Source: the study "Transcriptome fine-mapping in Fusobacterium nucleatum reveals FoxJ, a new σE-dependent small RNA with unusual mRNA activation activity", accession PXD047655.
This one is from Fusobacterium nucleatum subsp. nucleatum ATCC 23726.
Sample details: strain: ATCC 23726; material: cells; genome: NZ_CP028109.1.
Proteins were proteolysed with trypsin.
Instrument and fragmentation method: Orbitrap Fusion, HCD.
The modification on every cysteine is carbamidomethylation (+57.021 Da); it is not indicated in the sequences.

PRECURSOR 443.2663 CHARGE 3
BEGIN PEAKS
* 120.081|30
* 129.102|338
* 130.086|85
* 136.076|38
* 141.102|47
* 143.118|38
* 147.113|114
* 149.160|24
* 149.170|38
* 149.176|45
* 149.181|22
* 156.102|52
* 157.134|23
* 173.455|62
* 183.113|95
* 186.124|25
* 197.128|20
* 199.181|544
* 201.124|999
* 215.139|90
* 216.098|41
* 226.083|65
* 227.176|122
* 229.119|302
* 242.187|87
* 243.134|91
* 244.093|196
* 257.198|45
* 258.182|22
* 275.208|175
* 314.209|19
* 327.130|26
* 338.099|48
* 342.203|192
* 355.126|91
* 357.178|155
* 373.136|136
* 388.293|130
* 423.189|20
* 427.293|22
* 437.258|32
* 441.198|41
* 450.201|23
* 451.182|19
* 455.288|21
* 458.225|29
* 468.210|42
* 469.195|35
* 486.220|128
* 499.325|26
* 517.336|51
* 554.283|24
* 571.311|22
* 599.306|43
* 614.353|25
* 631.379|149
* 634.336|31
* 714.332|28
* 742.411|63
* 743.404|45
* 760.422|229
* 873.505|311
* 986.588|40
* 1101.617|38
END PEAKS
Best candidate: LLDILENELKK
How sure: very strong, 99%
Next best: none found
Modified residues: none; Precursor mass error: +0.9 ppm; Intensity explained: 53%; Cleavages seen: 9 of 10; Neutral mass: 1326.777 Da
Ions assigned:
- 129.102: y1-H2O
- 130.086: y1-NH3
- 147.113: y1
- 199.181: a2
- 227.176: b2
- 257.198: y2-H2O
- 258.182: y2-NH3
- 275.208: y2
- 314.209: a3
- 342.203: b3
- 355.126: int ENE-H2O
- 357.178: int LEN
- 373.136: int ENE
- 388.293: y3
- 427.293: a4
- 437.258: y7^2+
- 455.288: b4
- 486.220: int LENE
- 499.325: y4-H2O
- 517.336: y4
- 614.353: y5-NH3
- 631.379: y5
- 742.411: y6-H2O
- 760.422: y6
- 873.505: y7
- 986.588: y8
- 1101.617: y9